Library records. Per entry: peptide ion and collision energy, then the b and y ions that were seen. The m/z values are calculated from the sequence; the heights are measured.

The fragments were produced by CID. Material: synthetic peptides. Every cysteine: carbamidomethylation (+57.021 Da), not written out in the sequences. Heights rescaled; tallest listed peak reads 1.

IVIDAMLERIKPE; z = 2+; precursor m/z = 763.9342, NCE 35
245.11 [0.25] = y2; 326.24 [0.01] = b3; 373.21 [0.04] = y3; 441.27 [0.03] = b4
486.29 [0.02] = y4; 512.31 [0.02] = b5; 521.29 [0.06] = b9++; 543.80 [0.10] = y9++
601.32 [0.04] = y10++; 641.88 [0.08] = b11++; 642.39 [0.10] = y5; 643.35 [0.10] = b6
657.86 [0.15] = y11++; 690.41 [0.22] = b12++; 707.39 [0.03] = y12++; 771.44 [0.09] = y6
884.52 [0.10] = y7; 885.48 [0.07] = b8; 1015.56 [0.09] = y8; 1041.58 [0.10] = b9
1086.60 [0.10] = y9; 1154.66 [0.38] = b10; 1201.62 [0.06] = y10; 1282.76 [1.00] = b11
1314.71 [0.05] = y11

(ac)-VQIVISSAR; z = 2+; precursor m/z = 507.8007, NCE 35
175.12 [0.27] = y1; 246.16 [0.28] = y2; 267.16 [0.02] = y5++; 270.14 [0.25] = b2
316.69 [0.06] = y6++; 333.19 [0.90] = y3; 373.23 [0.04] = y7++; 383.23 [0.34] = b3
420.22 [0.88] = y4; 437.26 [0.45] = y8++; 482.30 [0.91] = b4; 533.30 [0.94] = y5
595.38 [1.00] = b5; 632.37 [0.44] = y6; 682.41 [0.84] = b6; 745.46 [0.32] = y7
769.45 [0.12] = b7; 840.48 [0.08] = b8

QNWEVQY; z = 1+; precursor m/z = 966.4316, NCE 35
310.14 [0.04] = y2; 409.21 [0.06] = y3; 429.19 [0.14] = b3; 538.25 [0.04] = y4
558.23 [0.37] = b4; 657.30 [1.00] = b5; 724.33 [0.23] = y5; 785.36 [1.00] = b6
838.37 [0.02] = y6

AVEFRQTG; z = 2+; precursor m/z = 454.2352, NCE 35
171.11 [0.38] = b2; 177.09 [0.06] = y2; 300.16 [0.14] = b3; 305.15 [0.02] = y3
369.18 [0.31] = y6++; 416.72 [0.56] = b7++; 418.72 [0.08] = y7++; 447.22 [0.02] = b4
461.25 [0.11] = y4; 603.32 [0.04] = b5; 608.32 [0.45] = y5; 731.38 [0.11] = b6
737.36 [1.00] = y6

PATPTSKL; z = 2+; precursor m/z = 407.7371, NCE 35
132.10 [0.06] = y1; 169.10 [0.43] = b2; 260.20 [0.04] = y2; 270.14 [0.56] = b3
273.17 [0.03] = y5++; 323.69 [0.06] = y6++; 342.19 [0.19] = b7++; 347.23 [0.04] = y3
359.21 [0.02] = y7++; 367.20 [0.02] = b4; 448.28 [0.04] = y4; 468.25 [0.06] = b5
545.33 [1.00] = y5; 555.28 [0.17] = b6; 646.38 [0.81] = y6; 683.37 [0.15] = b7
717.41 [0.17] = y7

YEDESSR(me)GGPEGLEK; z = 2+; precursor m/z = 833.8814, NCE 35
276.16 [0.09] = y2; 293.11 [0.04] = b2; 389.24 [0.05] = y3; 408.14 [0.05] = b3
446.26 [0.42] = y4; 478.76 [0.01] = y9++; 537.18 [0.06] = b4; 565.79 [0.26] = y11++
575.30 [0.03] = y5; 611.25 [0.03] = b11++; 624.21 [0.02] = b5; 630.31 [1.00] = y12++
639.77 [0.09] = b12++; 672.36 [0.18] = y6; 687.83 [0.53] = y13++; 696.31 [0.09] = b13++
711.25 [0.01] = b6; 729.38 [0.07] = y7; 752.35 [0.12] = y14++; 760.83 [0.12] = b14++
786.40 [0.33] = y8; 881.36 [0.19] = b7; 938.39 [0.08] = b8; 956.52 [0.05] = y9
995.41 [0.21] = b9; 1043.55 [0.07] = y10; 1092.46 [0.02] = b10; 1130.58 [0.14] = y11
1221.50 [0.61] = b11; 1259.62 [0.03] = y12; 1278.52 [0.12] = b12; 1374.65 [0.07] = y13
1391.61 [0.36] = b13; 1503.69 [0.01] = y14; 1520.65 [0.31] = b14

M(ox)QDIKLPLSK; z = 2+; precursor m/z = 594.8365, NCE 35
234.14 [0.23] = y2; 276.10 [0.22] = b2; 316.66 [0.04] = b5++; 343.23 [0.03] = y6++
347.23 [0.09] = y3; 373.20 [0.09] = b6++; 391.13 [0.42] = b3; 399.78 [0.06] = y7++
421.73 [0.04] = b7++; 444.28 [1.00] = y4; 457.29 [0.22] = y8++; 478.27 [0.12] = b8++
504.21 [0.36] = b4; 521.32 [0.14] = y9++; 521.78 [0.17] = b9++; 557.37 [0.81] = y5
632.31 [0.31] = b5; 685.46 [0.63] = y6; 745.39 [0.55] = b6; 798.54 [0.51] = y7
842.44 [0.06] = b7; 913.57 [0.59] = y8; 955.53 [0.26] = b8; 1041.63 [0.17] = y9
1042.56 [0.26] = b9

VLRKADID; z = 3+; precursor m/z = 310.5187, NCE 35
134.04 [0.17] = y1; 185.13 [0.04] = b3++; 213.16 [0.03] = b2; 342.21 [0.08] = b6++
359.20 [0.05] = y6++; 398.76 [1.00] = b7++; 415.74 [0.24] = y7++

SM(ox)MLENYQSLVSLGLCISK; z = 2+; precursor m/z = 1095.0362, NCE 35
347.23 [0.04] = y3; 366.12 [0.03] = b3; 488.78 [0.07] = y9++; 507.26 [0.14] = y4
545.32 [0.04] = y10++; 588.84 [0.06] = y11++; 608.24 [0.07] = b5; 620.34 [0.10] = y5
652.87 [0.07] = y12++; 677.37 [0.53] = y6; 722.28 [0.04] = b6; 734.40 [0.03] = y13++
790.45 [0.26] = y7; 791.42 [0.07] = y14++; 855.94 [0.11] = y15++; 877.48 [1.00] = y8
885.35 [0.23] = b7; 912.48 [0.14] = y16++; 976.55 [0.37] = y9; 1013.41 [0.13] = b8
1051.52 [0.51] = y18++; 1100.44 [0.03] = b9; 1176.67 [0.39] = y11; 1213.52 [0.20] = b10
1304.72 [0.27] = y12; 1312.59 [0.34] = b11; 1399.62 [0.17] = b12; 1467.79 [0.13] = y13
1512.71 [0.24] = b13; 1569.73 [0.13] = b14; 1581.83 [0.11] = y14; 1682.81 [0.09] = b15
1710.87 [0.10] = y15; 1842.84 [0.03] = b16; 1955.00 [0.04] = y17; 1955.93 [0.04] = b17

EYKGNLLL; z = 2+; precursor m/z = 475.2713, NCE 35
245.19 [0.40] = y2; 293.11 [0.02] = b2; 353.18 [0.07] = b6++; 358.27 [0.05] = y3
409.72 [1.00] = b7++; 410.75 [0.43] = y7++; 421.21 [0.02] = b3; 657.43 [0.10] = y6
705.36 [0.45] = b6; 818.44 [0.48] = b7

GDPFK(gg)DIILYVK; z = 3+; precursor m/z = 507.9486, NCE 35
173.06 [0.08] = b2; 246.18 [0.02] = y2; 261.67 [0.02] = y4++; 318.21 [0.12] = y5++
330.16 [0.05] = b5++; 374.75 [0.04] = y6++; 387.67 [0.03] = b6++; 409.24 [0.22] = y3
417.18 [0.09] = b4; 432.27 [0.03] = y7++; 444.22 [0.71] = b7++; 500.76 [0.09] = b8++
522.33 [0.46] = y4; 553.33 [0.05] = y8++; 557.30 [0.16] = b9++; 626.87 [0.04] = y9++
635.41 [1.00] = y5; 638.83 [0.03] = b10++; 659.31 [0.06] = b5; 675.40 [0.72] = y10++
688.37 [0.09] = b11++; 748.50 [0.02] = y6; 774.34 [0.10] = b6; 863.52 [0.05] = y7
887.43 [0.11] = b7; 1000.51 [0.02] = b8; 1105.66 [0.02] = y8

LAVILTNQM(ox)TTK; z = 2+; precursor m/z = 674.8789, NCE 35
284.20 [0.21] = b3; 349.21 [0.11] = y3; 369.68 [0.21] = y6++; 397.28 [0.37] = b4
496.24 [0.21] = y4; 510.36 [0.37] = b5; 533.28 [0.16] = y9++; 582.82 [0.32] = y10++
611.41 [0.32] = b6; 618.34 [0.16] = y11++; 624.30 [0.21] = y5; 738.35 [0.47] = y6
839.39 [1.00] = y7; 853.51 [0.11] = b8; 952.48 [0.68] = y8; 1000.55 [0.11] = b9
1065.56 [0.32] = y9; 1164.63 [0.05] = y10; 1202.64 [0.11] = b11